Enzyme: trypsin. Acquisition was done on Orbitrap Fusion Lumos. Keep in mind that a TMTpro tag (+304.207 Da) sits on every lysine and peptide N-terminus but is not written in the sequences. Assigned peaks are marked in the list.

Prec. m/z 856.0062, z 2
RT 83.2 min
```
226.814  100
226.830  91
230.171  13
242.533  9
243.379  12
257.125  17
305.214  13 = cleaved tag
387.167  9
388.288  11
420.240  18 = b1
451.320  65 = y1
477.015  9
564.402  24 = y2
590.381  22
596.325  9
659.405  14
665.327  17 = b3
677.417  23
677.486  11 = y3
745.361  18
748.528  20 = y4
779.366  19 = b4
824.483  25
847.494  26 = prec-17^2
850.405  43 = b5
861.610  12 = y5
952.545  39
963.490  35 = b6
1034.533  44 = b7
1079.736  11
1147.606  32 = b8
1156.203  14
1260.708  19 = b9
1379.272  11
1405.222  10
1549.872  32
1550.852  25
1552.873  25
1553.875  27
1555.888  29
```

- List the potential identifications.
  DMNNALALLK (near certain)

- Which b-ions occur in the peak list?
  b1, b3, b4, b5, b6, b7, b8 and b9.

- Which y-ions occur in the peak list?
  y1, y2, y3, y4 and y5.

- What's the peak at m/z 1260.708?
  m/z 1260.708 corresponds to b9, i.e. the first 9 residues (DMNNALALL), charge 1+.

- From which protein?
  Carboxy-terminal processing protease (B9G79_12550, A0A1Z3NA75), residues 74 to 83.